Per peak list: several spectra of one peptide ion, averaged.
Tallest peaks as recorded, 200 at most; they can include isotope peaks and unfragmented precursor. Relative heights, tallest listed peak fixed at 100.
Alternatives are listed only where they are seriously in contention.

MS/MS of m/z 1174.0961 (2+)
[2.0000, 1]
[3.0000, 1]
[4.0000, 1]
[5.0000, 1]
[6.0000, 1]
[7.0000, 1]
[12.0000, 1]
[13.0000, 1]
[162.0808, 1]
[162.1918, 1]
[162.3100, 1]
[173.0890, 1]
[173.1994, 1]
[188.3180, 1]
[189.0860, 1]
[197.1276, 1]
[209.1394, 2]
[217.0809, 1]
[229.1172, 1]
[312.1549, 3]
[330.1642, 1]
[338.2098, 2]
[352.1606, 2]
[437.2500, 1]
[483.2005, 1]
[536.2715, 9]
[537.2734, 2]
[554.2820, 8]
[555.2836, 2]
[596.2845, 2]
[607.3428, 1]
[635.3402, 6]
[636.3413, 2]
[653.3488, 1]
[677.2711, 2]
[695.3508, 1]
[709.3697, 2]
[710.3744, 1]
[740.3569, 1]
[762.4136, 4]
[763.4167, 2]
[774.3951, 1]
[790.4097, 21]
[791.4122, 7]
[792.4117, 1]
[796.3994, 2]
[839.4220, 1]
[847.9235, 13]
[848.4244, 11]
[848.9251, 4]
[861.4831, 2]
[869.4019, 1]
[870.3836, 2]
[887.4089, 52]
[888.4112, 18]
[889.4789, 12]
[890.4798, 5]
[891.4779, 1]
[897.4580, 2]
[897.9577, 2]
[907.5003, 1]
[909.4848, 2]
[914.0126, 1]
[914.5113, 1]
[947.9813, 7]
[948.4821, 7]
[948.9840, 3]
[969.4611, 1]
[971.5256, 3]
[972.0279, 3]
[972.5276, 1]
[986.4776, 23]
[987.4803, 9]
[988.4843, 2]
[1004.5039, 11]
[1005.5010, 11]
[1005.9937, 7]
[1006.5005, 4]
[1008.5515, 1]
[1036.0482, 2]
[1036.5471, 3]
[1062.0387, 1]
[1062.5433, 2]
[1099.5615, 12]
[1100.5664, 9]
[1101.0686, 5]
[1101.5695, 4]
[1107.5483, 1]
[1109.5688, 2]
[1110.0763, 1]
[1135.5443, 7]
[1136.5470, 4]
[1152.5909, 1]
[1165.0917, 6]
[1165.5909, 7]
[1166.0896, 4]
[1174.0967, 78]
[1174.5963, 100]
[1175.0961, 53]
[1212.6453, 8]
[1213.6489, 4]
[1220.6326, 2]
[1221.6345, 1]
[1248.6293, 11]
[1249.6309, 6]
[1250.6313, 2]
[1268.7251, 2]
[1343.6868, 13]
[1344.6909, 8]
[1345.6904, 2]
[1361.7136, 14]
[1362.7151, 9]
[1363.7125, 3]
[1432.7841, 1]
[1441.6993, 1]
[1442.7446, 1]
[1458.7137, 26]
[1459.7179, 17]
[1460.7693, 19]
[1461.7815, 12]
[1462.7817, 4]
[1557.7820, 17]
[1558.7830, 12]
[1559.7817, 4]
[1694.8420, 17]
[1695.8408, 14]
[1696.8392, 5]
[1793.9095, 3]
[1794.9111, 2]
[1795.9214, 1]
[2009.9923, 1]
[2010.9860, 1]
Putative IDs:
#1 Q[-17.0265]LIN[+0.9840]TVHVDMLIVPLRDEEE, high
Calculated monoisotopic mass: 2346.1777 Da
Backbone bonds with an ion: 16 of 19
Species: Escherichia coli
Fragment annotation:
677.2711,y5
887.4089,y7
986.4776,y8
1099.5615,y9
1212.6453,y10
1343.6868,y11
1458.7137,y12
1694.8420,y14
847.9235,y14++
1793.9095,y15
897.4580,y15++
947.9813,y16++
2009.9923,y17
1005.5010,y17++
1062.0387,y18++
338.2098,b3
554.2820,b5
653.3488,b6
790.4097,b7
889.4789,b8
1004.5039,b9
1135.5443,b10
1248.6293,b11
1361.7136,b12
1460.7693,b13
914.0126,b16++
971.5256,b17++
1036.0482,b18++
869.4019,y7-H2O
870.3836,y7-NH3
1441.6993,y12-NH3
1109.5688,y19-H2O++
536.2715,b5-H2O
635.3402,b6-H2O
197.1276,a2
762.4136,a7
861.4831,a8
1107.5483,a10
1220.6326,a11
1432.7841,a13
1165.0917,parent-H2O++
1174.0967,parent++
189.0860,int(N[+0.9840]T-CO)
217.0809,int(N[+0.9840]T)
229.1172,int(IN[+0.9840])
312.1549,int(IN[+0.9840]T-H2O)
330.1642,int(IN[+0.9840]T)
352.1606,int(HVD)
437.2500,int(TVHV)
483.2005,int(HVDM)
740.3569,int(PLRDEE)
537.2734,b5-H2O isotope
555.2836,b5 isotope
636.3413,b6-H2O isotope
763.4167,a7 isotope
791.4122,b7 isotope
792.4117,b7 2nd isotope
848.4244,y14++ isotope
848.9251,y14++ 2nd isotope
888.4112,y7 isotope
890.4798,b8 isotope
891.4779,b8 2nd isotope
897.9577,y15++ isotope
914.5113,b16++ isotope
948.4821,y16++ isotope
948.9840,y16++ 2nd isotope
972.0279,b17++ isotope
972.5276,b17++ 2nd isotope
987.4803,y8 isotope
988.4843,y8 2nd isotope
1005.9937,y17++ isotope
1006.5005,y17++ 2nd isotope
1036.5471,b18++ isotope
1062.5433,y18++ isotope
1100.5664,y9 isotope
1101.5695,y9 2nd isotope
1110.0763,y19-H2O++ isotope
1136.5470,b10 isotope
1165.5909,parent-H2O++ isotope
1166.0896,parent-H2O++ 2nd isotope
1174.5963,parent++ isotope
1175.0961,parent++ 2nd isotope
1213.6489,y10 isotope
1221.6345,a11 isotope
1249.6309,b11 isotope
1250.6313,b11 2nd isotope
1344.6909,y11 isotope
1345.6904,y11 2nd isotope
1362.7151,b12 isotope
1363.7125,b12 2nd isotope
1459.7179,y12 isotope
1461.7815,b13 isotope
1462.7817,b13 2nd isotope
1695.8408,y14 isotope
1696.8392,y14 2nd isotope
1794.9111,y15 isotope
1795.9214,y15 2nd isotope
2010.9860,y17 isotope

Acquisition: The sample derives from Escherichia coli. The experiment used HCD for fragmentation.